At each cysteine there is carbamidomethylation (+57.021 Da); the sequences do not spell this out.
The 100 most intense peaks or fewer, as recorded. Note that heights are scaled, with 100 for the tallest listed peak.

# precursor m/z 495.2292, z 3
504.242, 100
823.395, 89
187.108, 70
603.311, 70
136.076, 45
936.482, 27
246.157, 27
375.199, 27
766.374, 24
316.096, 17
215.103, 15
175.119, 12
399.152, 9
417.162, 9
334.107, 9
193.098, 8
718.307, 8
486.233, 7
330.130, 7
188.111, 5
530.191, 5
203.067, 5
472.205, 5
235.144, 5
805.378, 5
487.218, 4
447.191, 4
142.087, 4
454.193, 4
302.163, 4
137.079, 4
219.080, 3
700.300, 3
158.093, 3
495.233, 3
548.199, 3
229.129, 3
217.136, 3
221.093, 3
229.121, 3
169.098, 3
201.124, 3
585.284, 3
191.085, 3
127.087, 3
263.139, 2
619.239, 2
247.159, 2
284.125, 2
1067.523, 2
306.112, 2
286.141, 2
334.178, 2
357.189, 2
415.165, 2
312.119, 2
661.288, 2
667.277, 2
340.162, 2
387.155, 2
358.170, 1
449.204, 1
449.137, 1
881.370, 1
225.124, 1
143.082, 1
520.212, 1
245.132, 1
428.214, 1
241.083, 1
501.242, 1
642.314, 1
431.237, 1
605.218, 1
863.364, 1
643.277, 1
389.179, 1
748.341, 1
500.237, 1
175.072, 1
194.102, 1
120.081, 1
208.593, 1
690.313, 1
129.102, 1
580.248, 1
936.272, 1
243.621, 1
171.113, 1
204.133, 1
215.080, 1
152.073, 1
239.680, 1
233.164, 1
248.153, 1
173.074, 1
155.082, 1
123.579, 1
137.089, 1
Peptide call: DVDSMLGYVEEAR
Confidence: confident, 99%
Calculated mass: 1482.6661 Da
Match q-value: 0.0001
Neutral mass: 1482.666 Da
Labelled peaks: imm(Y) 136.076, imm(Y) M+1 137.079, y1-NH3+ 158.093, int. LG 171.113, int. DS-CO 175.072, y1+ 175.119, a2+ 187.108, a2+ M+1 188.111, int. SM-CO 191.085, int. GY-CO 193.098, int. GY-CO M+1 194.102, int. VE-CO 201.124, int. DS 203.067, b2+ 215.103, int. ML-CO 217.136, int. SM 219.080, int. GY 221.093, int. VE 229.121, y2-NH3+ 229.129, int. YV-CO 235.144, y4-H2O++ 243.621, int. ML 245.132, y2+ 246.157, y2+ M+1 247.159, int. YV 263.139, y5++ 302.163, b3-H2O+ 312.119, int. DSM-H2O 316.096, b3+ 330.130, int. DSM 334.107, int. LGY 334.178, y3-H2O+ 357.189, y3-NH3+ 358.170, y3+ 375.199, b4-H2O+ 399.152, b4+ 417.162, int. DSML 447.191, int. GYVE 449.204, y4-H2O+ 486.233, y4-NH3+ 487.218, prec+++ 495.233, y4+ 504.242, a5+ 520.212, b5-H2O+ 530.191, b5+ 548.199, y5+ 603.311, b6-H2O+ 643.277, b6+ 661.288, a7+ 690.313, b7-H2O+ 700.300, b7+ 718.307, y6+ 766.374, y7-H2O+ 805.378, y7+ 823.395, b8-H2O+ 863.364, b8+ 881.370, y8+ 936.482, y9+ 1067.523

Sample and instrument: The study's record names Spodoptera frugiperda and Trichoplusia ni. Conditions of this sample: strain: High Five; material: cells; extract: tryptic peptides, high pH reversed-phase prefractionated; method: MaxQuant Andromeda peak list, HCD FTMS. The protease here was trypsin. Peaks come from MaxQuant's processed lists, in which most multiply charged fragments are given as 1+.